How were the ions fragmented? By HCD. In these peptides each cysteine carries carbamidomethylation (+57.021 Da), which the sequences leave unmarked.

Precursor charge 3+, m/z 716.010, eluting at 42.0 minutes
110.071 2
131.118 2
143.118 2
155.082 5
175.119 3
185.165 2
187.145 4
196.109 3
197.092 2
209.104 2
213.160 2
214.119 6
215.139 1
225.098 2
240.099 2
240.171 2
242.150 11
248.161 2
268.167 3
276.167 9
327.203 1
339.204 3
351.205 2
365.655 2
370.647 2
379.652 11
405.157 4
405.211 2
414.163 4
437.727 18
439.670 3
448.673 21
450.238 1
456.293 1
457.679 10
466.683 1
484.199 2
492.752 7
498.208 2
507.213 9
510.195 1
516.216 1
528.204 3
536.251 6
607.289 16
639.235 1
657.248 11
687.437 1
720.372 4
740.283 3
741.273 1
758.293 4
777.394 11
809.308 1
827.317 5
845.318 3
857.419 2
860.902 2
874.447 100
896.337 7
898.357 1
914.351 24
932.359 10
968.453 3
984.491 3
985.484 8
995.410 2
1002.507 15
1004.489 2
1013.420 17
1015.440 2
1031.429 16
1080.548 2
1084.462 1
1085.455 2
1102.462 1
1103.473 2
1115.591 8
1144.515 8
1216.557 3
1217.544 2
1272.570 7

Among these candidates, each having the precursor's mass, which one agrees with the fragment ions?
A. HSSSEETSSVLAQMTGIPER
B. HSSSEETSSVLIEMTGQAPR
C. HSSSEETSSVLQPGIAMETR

Candidate C: HSSSEETSSVLQPGIAMETR. Matched b and y ion counts: 15 for A, 15 for B and 22 for C.

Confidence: 0.99
Peak annotations: Imm-H at 110.071; PG internal at 155.082; y1+ at 175.119; VL-CO internal at 185.165; VL internal at 213.160; b2+ at 225.098; LQ internal at 242.150; PGI internal at 268.167; y2+ at 276.167; LQP internal at 339.204; b7-H2O++ at 370.647; b7++ at 379.652; y3+ at 405.211; b8-H2O++ at 414.163; y8++ at 437.727; b9-H2O++ at 457.679; b9++ at 466.683; y9-H2O++ at 492.752; b10-H2O++ at 507.213; b5-H2O+ at 510.195; b10++ at 516.216; b5+ at 528.204; y4+ at 536.251; y5+ at 607.289; b6-H2O+ at 639.235; b6+ at 657.248; y6+ at 720.372; b7-H2O+ at 740.283; b7+ at 758.293; y7+ at 777.394; b8-H2O+ at 827.317; y8-NH3+ at 857.419; y8+ at 874.447; b9-H2O+ at 914.351; b9+ at 932.359; y9-H2O+ at 984.491; y9-NH3+ at 985.484; y9+ at 1002.507; b10-H2O+ at 1013.420; b10+ at 1031.429; y10+ at 1115.591; b11+ at 1144.515; b12+ at 1272.570